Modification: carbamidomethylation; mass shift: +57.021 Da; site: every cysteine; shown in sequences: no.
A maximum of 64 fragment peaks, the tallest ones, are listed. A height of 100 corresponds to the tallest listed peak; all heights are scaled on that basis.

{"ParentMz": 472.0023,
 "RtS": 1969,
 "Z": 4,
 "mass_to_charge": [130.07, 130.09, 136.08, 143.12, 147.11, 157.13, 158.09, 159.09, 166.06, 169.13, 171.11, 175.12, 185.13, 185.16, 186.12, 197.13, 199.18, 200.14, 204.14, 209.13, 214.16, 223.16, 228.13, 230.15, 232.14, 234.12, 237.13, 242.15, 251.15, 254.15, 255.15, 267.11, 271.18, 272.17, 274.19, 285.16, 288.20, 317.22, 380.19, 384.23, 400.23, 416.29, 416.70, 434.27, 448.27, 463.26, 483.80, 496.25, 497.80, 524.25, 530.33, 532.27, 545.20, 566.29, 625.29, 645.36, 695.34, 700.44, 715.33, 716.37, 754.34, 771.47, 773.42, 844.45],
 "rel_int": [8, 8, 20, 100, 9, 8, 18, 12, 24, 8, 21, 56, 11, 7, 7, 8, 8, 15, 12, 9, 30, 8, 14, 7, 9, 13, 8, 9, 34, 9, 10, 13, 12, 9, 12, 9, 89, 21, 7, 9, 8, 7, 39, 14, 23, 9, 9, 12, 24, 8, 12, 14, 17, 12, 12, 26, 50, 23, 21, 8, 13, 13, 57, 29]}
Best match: RRPLSWVVHEETYGR [99%]
PTMs: none
Error: +2.5 ppm
Bonds covered: 7 of 14
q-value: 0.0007
Taxon: Streptomyces peucetius
Peak labels: 175.12 y1, 232.14 y2, 496.25 y4, 625.29 y5, 754.34 y6, 448.27 b7^2, 497.80 b8^2, 158.09 y1-NH3, 136.08 immonium Y, 159.09 immonium W
Probably mixed in: VAGADELIR (2+), giving 171.11 b2, 228.13 b3, 288.20 y2, 530.33 y4, 645.36 y5, 773.42 y7, 844.45 y8

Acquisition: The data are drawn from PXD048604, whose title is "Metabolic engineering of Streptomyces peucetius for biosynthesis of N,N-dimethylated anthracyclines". The sample material stems from Streptomyces peucetius subsp. caesius. Proteins were digested with trypsin. Instrument: Q Exactive HF; fragmentation: HCD.